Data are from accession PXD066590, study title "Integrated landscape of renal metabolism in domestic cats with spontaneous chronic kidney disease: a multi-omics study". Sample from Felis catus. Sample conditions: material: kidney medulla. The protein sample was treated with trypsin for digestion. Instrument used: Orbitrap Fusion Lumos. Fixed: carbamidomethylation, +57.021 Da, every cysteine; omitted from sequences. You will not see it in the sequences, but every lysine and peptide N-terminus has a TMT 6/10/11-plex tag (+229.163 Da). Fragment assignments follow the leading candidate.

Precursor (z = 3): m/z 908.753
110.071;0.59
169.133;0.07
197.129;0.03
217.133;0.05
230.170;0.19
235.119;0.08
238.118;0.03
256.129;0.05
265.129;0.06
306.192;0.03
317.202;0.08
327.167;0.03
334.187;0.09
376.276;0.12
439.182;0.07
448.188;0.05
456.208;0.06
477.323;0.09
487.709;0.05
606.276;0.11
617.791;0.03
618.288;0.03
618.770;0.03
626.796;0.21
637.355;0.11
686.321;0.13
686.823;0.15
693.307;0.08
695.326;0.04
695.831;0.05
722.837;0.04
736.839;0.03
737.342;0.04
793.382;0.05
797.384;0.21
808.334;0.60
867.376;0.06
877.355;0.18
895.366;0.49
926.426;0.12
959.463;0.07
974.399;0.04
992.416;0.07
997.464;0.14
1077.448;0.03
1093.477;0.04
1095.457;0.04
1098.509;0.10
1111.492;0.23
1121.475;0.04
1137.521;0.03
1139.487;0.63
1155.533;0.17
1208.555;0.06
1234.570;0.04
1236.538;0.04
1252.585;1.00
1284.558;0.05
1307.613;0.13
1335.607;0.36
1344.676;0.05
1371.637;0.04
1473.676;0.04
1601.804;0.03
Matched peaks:
y1 376.276
y2 477.323
y3 637.355
y4 797.384
y5 926.426
y6 997.464
y7 1098.509
y8 1155.533
y9 1252.585
y9^2 626.796
y10^2 695.326
y12^2 793.382
b1 317.202
b3 606.276
b4 693.307
b5 808.334
b6 895.366
b7 992.416
b8 1139.487
b9 1236.538
b10 1335.607
b11^2 736.839
y8-18 1137.521
y9-18 1234.570
y9-18^2 617.791
y9-17^2 618.288
y10-18 1371.637
y10-18^2 686.321
b6-18 877.355
b7-18 974.399
b8-18 1121.475
a6 867.376
a8 1111.492
a10 1307.613
int. PV-28 169.133
int. PV 197.129
int. HP 235.119
int. PGT-18 238.118
int. PGT 256.129
int. PGTA 327.167
int. PVH 334.187
int. PGTAE 456.208
H immonium 110.071
intact tag 230.170
y10-18^2 iso1 686.823
y10^2 iso1 695.831
b11^2 iso1 737.342
Sequences that fit:
1) SCESDSPFPVHPGTAECCTK, high, 99%
Formula: C108[13C]8H180N28[15N]2O39S3 | Calculated monoisotopic mass: 2723.2395 Da | Bond coverage: 18 of 19 | Source protein: Vitamin D-binding protein (GC, A0ABI7XRM3) | Taxon: Felis catus